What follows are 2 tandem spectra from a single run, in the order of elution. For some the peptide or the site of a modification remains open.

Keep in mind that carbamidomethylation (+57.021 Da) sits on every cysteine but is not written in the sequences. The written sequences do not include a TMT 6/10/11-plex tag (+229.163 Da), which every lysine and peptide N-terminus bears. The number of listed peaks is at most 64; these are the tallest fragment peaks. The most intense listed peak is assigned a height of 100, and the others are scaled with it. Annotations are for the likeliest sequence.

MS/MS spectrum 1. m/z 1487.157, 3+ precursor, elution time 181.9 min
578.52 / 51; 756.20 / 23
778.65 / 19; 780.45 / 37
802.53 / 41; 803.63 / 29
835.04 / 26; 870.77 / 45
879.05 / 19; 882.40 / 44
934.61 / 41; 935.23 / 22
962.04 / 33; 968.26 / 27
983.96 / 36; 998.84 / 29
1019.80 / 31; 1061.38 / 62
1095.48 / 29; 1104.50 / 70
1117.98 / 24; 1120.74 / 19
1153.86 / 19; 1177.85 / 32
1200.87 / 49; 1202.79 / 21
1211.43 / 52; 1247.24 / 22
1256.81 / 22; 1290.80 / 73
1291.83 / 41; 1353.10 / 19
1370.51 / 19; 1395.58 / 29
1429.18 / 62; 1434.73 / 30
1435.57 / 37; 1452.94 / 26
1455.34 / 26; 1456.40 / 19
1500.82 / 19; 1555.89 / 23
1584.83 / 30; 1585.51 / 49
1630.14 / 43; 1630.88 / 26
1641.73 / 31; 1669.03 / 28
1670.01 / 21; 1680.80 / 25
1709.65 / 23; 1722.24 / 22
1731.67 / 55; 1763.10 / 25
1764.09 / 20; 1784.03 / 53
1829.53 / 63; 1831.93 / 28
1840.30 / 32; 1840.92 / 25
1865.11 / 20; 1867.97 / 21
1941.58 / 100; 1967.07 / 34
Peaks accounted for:
1941.58  b31++
1290.80  y10
1104.50  y17++
1829.53  y31++
1731.67  y29++
1784.03  b28++
1211.43  y19++
578.52  y3
1200.87  b7
1585.51  b24++
870.77  b12++
1630.14  y27++
802.53  b3
934.61  b13++
780.45  y5
1967.07  b14
1177.85  y9
1019.80  b15++
1641.73  b25++
998.84  b5
1669.03  b11
968.26  y14++
835.04  b11++
1452.94  y24++
1840.92  b29++
1763.10  y12
1680.80  y28++
1117.98  b17-H2O++
1555.89  b10
1256.81  b30+++
1247.24  y20++
1670.01  b11 M+1
1867.97  b13
1202.79  y19-H2O++
1764.09  y12 M+1
778.65  b10++
1120.74  y8
Proposed sequence: QSKPVTTPEEIAQVATISAN(deam)GDKDIGNIISDAMK (0.85)

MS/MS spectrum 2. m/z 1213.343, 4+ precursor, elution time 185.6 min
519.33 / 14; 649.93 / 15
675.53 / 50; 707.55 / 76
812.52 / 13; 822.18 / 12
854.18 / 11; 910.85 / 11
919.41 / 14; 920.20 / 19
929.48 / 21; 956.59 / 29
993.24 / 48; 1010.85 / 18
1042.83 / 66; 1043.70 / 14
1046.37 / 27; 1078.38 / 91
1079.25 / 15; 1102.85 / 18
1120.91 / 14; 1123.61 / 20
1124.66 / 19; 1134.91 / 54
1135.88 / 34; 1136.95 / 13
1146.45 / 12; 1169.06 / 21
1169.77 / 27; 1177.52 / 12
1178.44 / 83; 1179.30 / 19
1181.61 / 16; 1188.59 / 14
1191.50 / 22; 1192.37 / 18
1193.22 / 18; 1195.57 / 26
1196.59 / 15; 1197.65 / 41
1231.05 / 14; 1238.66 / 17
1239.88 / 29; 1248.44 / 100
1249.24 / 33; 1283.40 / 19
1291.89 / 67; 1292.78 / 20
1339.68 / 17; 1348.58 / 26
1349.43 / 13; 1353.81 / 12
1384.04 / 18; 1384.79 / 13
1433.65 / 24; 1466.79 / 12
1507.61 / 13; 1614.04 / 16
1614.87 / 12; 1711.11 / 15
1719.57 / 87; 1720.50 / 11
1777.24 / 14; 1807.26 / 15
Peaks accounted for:
1248.44  y22++
1078.38  b15++
1178.44  b17++
707.55  b8++
1291.89  y23++
1042.83  y28+++ or b14++
1134.91  b16++
993.24  b13++
1348.58  y24++
1433.65  y26++
929.48  y7
1123.61  y9
1384.04  y25++
1238.66  y10
1614.04  y29++
649.93  b7++
519.33  b3
812.52  b10++
1146.45  y31+++
1353.81  y11
1466.79  y12
Proposed sequence: SSDCM(ox)KDDPITLFVALSPQGTAQGELFLDDGHTFNYQTR as its M+1 isotope (0.55); else SSDCM(ox)KDDPITLFVALSPQGTAQ(deam)GELFLDDGHTFNYQTR (0.15); else SSDCM(ox)KDDPITLFVALSPQ(deam)GTAQGELFLDDGHTFNYQTR (0.10)

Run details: The sample under study is from Mus musculus. The enzyme used for digestion was trypsin. Fragmentation was done with CID. MS2 resolution: low (0.5 m/z tolerance).